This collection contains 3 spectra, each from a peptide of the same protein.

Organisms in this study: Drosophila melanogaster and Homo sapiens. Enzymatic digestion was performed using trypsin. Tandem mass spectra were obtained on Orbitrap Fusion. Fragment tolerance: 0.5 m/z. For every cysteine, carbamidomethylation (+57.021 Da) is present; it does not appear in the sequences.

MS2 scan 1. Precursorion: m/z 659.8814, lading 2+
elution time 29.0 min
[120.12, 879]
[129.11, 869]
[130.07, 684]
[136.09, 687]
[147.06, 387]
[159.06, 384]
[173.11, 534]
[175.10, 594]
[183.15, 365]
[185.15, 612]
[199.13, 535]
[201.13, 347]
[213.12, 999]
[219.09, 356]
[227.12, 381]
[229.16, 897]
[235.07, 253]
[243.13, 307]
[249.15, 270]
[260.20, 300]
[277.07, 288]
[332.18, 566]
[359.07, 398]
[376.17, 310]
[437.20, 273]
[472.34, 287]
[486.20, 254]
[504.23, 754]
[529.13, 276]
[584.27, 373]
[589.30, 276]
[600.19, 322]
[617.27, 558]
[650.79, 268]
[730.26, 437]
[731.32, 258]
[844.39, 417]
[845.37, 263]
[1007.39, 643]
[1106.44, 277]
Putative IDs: {"LVVYNIIPTMR": "almost certain, 99%"}
Annotated peaks:
[120.12, 879] [none]
[129.11, 869] [none]
[130.07, 684] [none]
[136.09, 687] [Imm-Y]
[147.06, 387] [none]
[159.06, 384] [none]
[173.11, 534] [none]
[175.10, 594] [y1]
[183.15, 365] [none]
[185.15, 612] [a2]
[199.13, 535] [none]
[201.13, 347] [none]
[213.12, 999] [b2]
[219.09, 356] [none]
[227.12, 381] [none]
[229.16, 897] [none]
[235.07, 253] [none]
[243.13, 307] [none]
[249.15, 270] [none]
[260.20, 300] [none]
[277.07, 288] [none]
[332.18, 566] [none]
[359.07, 398] [none]
[376.17, 310] [none]
[437.20, 273] [none]
[472.34, 287] [none]
[486.20, 254] [y4-H2O]
[504.23, 754] [y4]
[529.13, 276] [none]
[584.27, 373] [none]
[589.30, 276] [b5]
[600.19, 322] [none]
[617.27, 558] [y5]
[650.79, 268] [parent-H2O^2]
[730.26, 437] [y6]
[731.32, 258] [y6+i]
[844.39, 417] [y7]
[845.37, 263] [y7+i]
[1007.39, 643] [y8]
[1106.44, 277] [y9]

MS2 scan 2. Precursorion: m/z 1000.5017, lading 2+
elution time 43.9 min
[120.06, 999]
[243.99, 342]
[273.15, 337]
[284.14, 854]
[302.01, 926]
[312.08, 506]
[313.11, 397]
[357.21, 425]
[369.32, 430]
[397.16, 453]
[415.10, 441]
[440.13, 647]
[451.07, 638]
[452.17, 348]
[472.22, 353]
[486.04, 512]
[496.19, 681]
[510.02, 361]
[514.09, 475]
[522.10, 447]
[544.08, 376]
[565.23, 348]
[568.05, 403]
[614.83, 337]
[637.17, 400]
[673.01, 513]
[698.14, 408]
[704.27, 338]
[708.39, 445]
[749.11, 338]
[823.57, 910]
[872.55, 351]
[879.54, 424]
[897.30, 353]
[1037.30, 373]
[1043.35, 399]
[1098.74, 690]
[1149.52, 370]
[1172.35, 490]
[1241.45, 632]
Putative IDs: {"ETALVALMQFFINASGCK": "almost certain, 99%"}
Annotated peaks:
[120.06, 999] [Imm-F]
[243.99, 342] [none]
[273.15, 337] [none]
[284.14, 854] [none]
[302.01, 926] [b3]
[312.08, 506] [none]
[313.11, 397] [none]
[357.21, 425] [none]
[369.32, 430] [none]
[397.16, 453] [b4-H2O]
[415.10, 441] [b4]
[440.13, 647] [none]
[451.07, 638] [y4]
[452.17, 348] [none]
[472.22, 353] [none]
[486.04, 512] [none]
[496.19, 681] [b5-H2O]
[510.02, 361] [none]
[514.09, 475] [b5]
[522.10, 447] [y5]
[544.08, 376] [none]
[565.23, 348] [none]
[568.05, 403] [none]
[614.83, 337] [none]
[637.17, 400] [none]
[673.01, 513] [none]
[698.14, 408] [none]
[704.27, 338] [none]
[708.39, 445] [y12^2]
[749.11, 338] [y7]
[823.57, 910] [none]
[872.55, 351] [none]
[879.54, 424] [none]
[897.30, 353] [none]
[1037.30, 373] [none]
[1043.35, 399] [y9]
[1098.74, 690] [none]
[1149.52, 370] [none]
[1172.35, 490] [none]
[1241.45, 632] [none]

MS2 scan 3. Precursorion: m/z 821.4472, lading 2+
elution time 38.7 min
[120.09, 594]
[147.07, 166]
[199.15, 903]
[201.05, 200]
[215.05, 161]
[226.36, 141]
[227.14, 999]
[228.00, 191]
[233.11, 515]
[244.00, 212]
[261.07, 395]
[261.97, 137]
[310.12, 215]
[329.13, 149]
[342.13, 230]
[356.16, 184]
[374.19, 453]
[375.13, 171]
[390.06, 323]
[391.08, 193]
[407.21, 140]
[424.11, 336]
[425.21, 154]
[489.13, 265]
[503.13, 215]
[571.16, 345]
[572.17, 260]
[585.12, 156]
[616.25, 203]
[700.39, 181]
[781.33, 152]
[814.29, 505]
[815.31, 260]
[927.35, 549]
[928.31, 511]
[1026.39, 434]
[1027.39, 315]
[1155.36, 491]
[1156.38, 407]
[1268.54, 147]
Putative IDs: {"LLFLEVLNEFNYK": "almost certain, 99%"}
Annotated peaks:
[120.09, 594] [Imm-F]
[147.07, 166] [y1]
[199.15, 903] [a2]
[201.05, 200] [none]
[215.05, 161] [none]
[226.36, 141] [none]
[227.14, 999] [b2]
[228.00, 191] [none]
[233.11, 515] [none]
[244.00, 212] [none]
[261.07, 395] [none]
[261.97, 137] [none]
[310.12, 215] [y2]
[329.13, 149] [none]
[342.13, 230] [none]
[356.16, 184] [b3-H2O]
[374.19, 453] [b3]
[375.13, 171] [none]
[390.06, 323] [none]
[391.08, 193] [none]
[407.21, 140] [none]
[424.11, 336] [y3]
[425.21, 154] [none]
[489.13, 265] [none]
[503.13, 215] [none]
[571.16, 345] [y4]
[572.17, 260] [none]
[585.12, 156] [none]
[616.25, 203] [b5]
[700.39, 181] [y5]
[781.33, 152] [none]
[814.29, 505] [y6]
[815.31, 260] [y6+i]
[927.35, 549] [y7]
[928.31, 511] [none]
[1026.39, 434] [y8]
[1027.39, 315] [y8+i]
[1155.36, 491] [y9]
[1156.38, 407] [y9+i]
[1268.54, 147] [y10]

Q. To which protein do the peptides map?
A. LD34181p (SA1, Q9VM62, Drosophila melanogaster).

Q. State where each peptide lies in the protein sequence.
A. ETALVALMQFFINASGCK (144-161), LVVYNIIPTMR (907-917), LLFLEVLNEFNYK (1033-1045).

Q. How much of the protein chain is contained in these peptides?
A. They account for 42 of the protein's 1127 residues (4%).